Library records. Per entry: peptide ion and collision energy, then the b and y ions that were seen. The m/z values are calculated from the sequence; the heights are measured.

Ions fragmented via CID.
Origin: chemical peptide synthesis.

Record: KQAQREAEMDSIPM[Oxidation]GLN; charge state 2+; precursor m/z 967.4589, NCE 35
(450.202) 80 <y4>
(547.254) 539 <y5>
(612.358) 20 <b5>
(660.339) 20 <y6>
(694.335) 20 <b12^2+>
(739.834) 20 <y13^2+>
(741.400) 20 <b6>
(742.862) 20 <b13^2+>
(747.371) 40 <y7>
(803.864) 20 <y14^2+>
(812.437) 50 <b7>
(816.379) 50 <b14^2+>
(844.890) 40 <b15^2+>
(862.398) 20 <y8>
(901.432) 370 <b16^2+>
(903.411) 90 <y16^2+>
(941.480) 90 <b8>
(993.438) 20 <y9>
(1072.520) 70 <b9>
(1187.547) 280 <b10>
(1274.579) 40 <b11>
(1387.663) 999 <b12>
(1677.757) 20 <y15>

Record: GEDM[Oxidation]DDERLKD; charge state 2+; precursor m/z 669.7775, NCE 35
(262.140) 120 <y2>
(302.098) 90 <b3>
(375.224) 40 <y3>
(449.134) 60 <b4>
(482.669) 60 <b8^2+>
(519.232) 789 <y8^2+>
(531.325) 240 <y4>
(539.211) 90 <b9^2+>
(564.161) 190 <b5>
(576.745) 999 <y9^2+>
(603.259) 529 <b10^2+>
(641.267) 50 <y10^2+>
(660.367) 619 <y5>
(679.188) 60 <b6>
(775.394) 360 <y6>
(808.230) 50 <b7>
(890.421) 170 <y7>
(964.331) 170 <b8>
(1037.457) 40 <y8>
(1077.415) 799 <b9>
(1152.484) 80 <y9>
(1281.526) 20 <y10>

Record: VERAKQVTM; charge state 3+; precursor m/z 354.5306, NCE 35
(150.058) 160 <y1>
(229.118) 10 <b2>
(251.106) 30 <y2>
(339.186) 60 <y6^2+>
(406.243) 90 <b7^2+>
(417.237) 20 <y7^2+>
(456.767) 999 <b8^2+>
(481.758) 70 <y8^2+>

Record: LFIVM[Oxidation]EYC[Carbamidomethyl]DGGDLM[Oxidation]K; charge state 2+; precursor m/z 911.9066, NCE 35
(261.160) 90 <b2>
(294.148) 80 <y2>
(374.244) 200 <b3>
(376.168) 20 <y7^2+>
(407.232) 160 <y3>
(456.184) 20 <y8^2+>
(473.312) 130 <b4>
(522.259) 130 <y4>
(537.715) 20 <y9^2+>
(579.281) 140 <y5>
(602.236) 40 <y10^2+>
(620.348) 170 <b5>
(636.302) 420 <y6>
(675.754) 110 <y11^2+>
(725.288) 440 <y12^2+>
(749.390) 340 <b6>
(751.329) 420 <y7>
(781.830) 330 <y13^2+>
(855.365) 190 <y14^2+>
(1072.484) 240 <b8>
(1074.423) 709 <y9>
(1187.511) 260 <b9>
(1203.466) 759 <y10>
(1244.533) 100 <b10>
(1301.554) 130 <b11>
(1350.501) 999 <y11>
(1416.581) 250 <b12>
(1449.569) 470 <y12>
(1529.665) 190 <b13>
(1562.654) 130 <y13>
(1676.700) 240 <b14>

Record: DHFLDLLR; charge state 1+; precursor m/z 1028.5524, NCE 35
(400.162) 10 <b3>
(401.287) 80 <y3>
(513.246) 10 <b4>
(628.273) 30 <b5>
(741.357) 70 <b6>
(776.466) 20 <y6>
(854.441) 70 <b7>
(913.525) 999 <y7>